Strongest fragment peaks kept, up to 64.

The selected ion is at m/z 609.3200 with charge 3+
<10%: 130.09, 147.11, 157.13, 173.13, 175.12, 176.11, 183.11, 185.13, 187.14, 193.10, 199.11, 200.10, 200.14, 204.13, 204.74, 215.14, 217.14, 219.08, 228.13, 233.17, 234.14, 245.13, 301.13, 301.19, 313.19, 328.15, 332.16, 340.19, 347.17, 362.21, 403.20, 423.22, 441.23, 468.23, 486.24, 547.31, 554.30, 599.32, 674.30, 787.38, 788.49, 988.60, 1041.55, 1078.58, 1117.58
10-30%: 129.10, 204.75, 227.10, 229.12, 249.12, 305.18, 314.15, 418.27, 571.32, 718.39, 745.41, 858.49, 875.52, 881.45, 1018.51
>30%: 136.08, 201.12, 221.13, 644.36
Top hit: ISMLATMGYITPEITGK
Certainty: 60%
Not ruled out: IAM(+15.99)LATMGYITPEITGK (35%)
The fragments do not clearly separate these candidates.
Peak assignments, assuming the first:
| m/z | ion |
|---|---|
| 129.10 | y1-18 |
| 130.09 | y1-17 |
| 136.08 | Imm-Y |
| 147.11 | y1 |
| 173.13 | a2 |
| 183.11 | b2-18 |
| 201.12 | b2 |
| 204.13 | y2 |
| 305.18 | y3 |
| 314.15 | b3-18 |
| 328.15 | int TPE |
| 332.16 | b3 |
| 340.19 | int PEI |
| 403.20 | int SMLA |
| 418.27 | y4 |
| 441.23 | int ITPE |
| 547.31 | y5 |
| 599.32 | b6-18 |
| 644.36 | y6 |
| 745.41 | y7 |
| 787.38 | b8-18 |
| 858.49 | y8 |
| 1078.58 | y10 |

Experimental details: For digestion, trypsin was used. Acquisition instrument: Q Exactive.